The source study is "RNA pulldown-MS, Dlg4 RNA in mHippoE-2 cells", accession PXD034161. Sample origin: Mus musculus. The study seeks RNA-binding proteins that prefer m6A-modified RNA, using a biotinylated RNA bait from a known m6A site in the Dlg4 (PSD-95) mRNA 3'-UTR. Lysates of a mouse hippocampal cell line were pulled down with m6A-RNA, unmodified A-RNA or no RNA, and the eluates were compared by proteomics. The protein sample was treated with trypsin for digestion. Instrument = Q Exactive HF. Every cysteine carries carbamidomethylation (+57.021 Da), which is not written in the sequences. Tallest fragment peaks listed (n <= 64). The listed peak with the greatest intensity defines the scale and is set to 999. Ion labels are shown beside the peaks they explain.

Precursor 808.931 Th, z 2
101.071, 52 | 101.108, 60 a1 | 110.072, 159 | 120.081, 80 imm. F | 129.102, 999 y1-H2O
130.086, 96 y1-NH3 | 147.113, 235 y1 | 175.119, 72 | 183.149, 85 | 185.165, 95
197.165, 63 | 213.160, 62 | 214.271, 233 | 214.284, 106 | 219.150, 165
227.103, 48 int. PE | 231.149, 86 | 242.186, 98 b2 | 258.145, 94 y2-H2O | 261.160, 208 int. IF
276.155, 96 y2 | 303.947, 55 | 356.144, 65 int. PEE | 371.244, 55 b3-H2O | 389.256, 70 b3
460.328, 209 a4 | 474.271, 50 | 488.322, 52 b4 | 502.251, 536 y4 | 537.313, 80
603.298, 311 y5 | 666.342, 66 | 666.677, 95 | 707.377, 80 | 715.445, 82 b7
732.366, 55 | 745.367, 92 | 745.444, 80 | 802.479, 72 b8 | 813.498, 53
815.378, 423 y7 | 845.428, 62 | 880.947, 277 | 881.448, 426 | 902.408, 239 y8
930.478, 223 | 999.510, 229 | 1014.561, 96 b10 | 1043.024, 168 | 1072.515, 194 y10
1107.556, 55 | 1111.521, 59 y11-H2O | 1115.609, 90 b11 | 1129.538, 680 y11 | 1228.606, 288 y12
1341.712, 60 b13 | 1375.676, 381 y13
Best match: KIFVGGLSPDTPEEK (99%)
Molecular formula: C73H117N17O24; Calculated mass: 1615.8457 Da; Bond coverage: 10 of 14; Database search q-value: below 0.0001; Species: Mus musculus; Neutral mass: 1615.847 Da